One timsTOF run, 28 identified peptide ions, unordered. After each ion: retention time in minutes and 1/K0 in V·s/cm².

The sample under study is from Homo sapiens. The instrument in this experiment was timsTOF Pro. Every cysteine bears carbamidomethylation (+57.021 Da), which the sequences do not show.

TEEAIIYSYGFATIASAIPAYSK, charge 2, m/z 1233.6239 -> 1/K0 1.313, RT 101.8 min
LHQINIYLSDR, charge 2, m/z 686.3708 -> 1/K0 0.998, RT 46.0 min
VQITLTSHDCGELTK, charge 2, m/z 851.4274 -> 1/K0 1.111, RT 42.8 min
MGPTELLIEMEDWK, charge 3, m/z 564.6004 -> 1/K0 0.833, RT 97.4 min
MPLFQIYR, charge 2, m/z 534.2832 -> 1/K0 0.880, RT 67.4 min
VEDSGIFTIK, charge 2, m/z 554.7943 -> 1/K0 0.876, RT 54.1 min
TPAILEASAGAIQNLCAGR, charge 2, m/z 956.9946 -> 1/K0 1.145, RT 77.5 min
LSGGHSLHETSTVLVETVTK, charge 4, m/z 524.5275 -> 1/K0 0.844, RT 46.4 min
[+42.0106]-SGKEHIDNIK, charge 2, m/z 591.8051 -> 1/K0 0.955, RT 62.8 min
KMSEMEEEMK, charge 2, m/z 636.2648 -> 1/K0 0.930, RT 23.8 min
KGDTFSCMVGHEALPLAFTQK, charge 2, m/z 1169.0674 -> 1/K0 1.271, RT 67.3 min
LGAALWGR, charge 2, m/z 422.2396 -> 1/K0 0.770, RT 47.3 min
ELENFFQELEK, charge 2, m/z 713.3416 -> 1/K0 1.001, RT 80.7 min
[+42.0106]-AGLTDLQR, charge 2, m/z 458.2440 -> 1/K0 0.813, RT 50.5 min
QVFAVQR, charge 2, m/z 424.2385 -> 1/K0 0.777, RT 29.4 min
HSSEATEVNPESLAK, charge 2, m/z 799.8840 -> 1/K0 1.000, RT 33.3 min
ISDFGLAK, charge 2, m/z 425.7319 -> 1/K0 0.764, RT 38.7 min
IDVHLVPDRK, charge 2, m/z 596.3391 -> 1/K0 0.922, RT 33.5 min
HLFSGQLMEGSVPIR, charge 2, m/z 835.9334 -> 1/K0 1.078, RT 61.3 min
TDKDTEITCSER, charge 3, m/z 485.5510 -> 1/K0 0.777, RT 17.4 min
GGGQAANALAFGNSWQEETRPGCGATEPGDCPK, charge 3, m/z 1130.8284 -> 1/K0 1.076, RT 57.4 min
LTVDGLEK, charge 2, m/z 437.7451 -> 1/K0 0.784, RT 37.2 min
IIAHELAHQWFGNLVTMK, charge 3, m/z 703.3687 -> 1/K0 0.915, RT 71.8 min
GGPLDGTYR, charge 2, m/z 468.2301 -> 1/K0 0.810, RT 30.9 min
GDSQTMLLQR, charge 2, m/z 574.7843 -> 1/K0 0.908, RT 36.9 min
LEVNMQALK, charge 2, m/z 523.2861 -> 1/K0 0.855, RT 49.3 min
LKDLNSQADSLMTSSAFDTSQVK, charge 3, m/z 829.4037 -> 1/K0 0.974, RT 62.2 min
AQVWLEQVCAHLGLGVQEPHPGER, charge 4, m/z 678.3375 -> 1/K0 0.922, RT 74.5 min